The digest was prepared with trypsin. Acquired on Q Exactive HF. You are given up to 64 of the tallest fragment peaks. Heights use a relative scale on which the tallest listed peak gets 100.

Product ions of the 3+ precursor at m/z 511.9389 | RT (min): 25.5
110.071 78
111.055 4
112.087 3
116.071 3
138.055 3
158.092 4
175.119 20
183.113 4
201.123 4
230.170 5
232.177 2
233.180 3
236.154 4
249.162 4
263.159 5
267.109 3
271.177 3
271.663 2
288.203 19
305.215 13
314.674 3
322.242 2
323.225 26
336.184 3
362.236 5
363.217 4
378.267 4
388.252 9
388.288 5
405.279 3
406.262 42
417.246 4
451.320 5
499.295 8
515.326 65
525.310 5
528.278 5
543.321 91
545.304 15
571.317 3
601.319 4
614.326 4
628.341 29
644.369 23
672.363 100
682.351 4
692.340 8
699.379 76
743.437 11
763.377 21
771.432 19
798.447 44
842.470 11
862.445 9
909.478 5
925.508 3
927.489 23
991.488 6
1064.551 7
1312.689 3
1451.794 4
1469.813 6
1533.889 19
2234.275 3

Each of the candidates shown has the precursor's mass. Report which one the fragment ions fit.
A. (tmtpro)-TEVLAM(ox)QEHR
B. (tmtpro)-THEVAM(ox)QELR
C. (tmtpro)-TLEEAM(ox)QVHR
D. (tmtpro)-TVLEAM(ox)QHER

The answer is B. Counting the matched b and y ions gives 2 for A, 13 for B, 2 for C and 2 for D.

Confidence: 99%
Fragment matches:
110.07	imm(H)
112.09	imm(R-NH3)
158.09	y1-NH3
175.12	y1
263.16	b2-H2O^2
267.11	internal HE
271.18	y2-NH3
288.20	y2
305.22	tag ion
378.27	a1
406.26	b1
417.25	y3
515.33	a2
525.31	b2-H2O
528.28	y4-NH3
543.32	b2
545.30	y4
628.34	y5-CH4SO
644.37	a3
672.36	b3
692.34	y5
699.38	y6-CH4SO
743.44	a4
763.38	y6
771.43	b4
798.45	y7-CH4SO
842.47	b5
862.45	y7
925.51	b6-CH4SO
927.49	y8-CH4SO
991.49	y8
1064.55	y9-CH4SO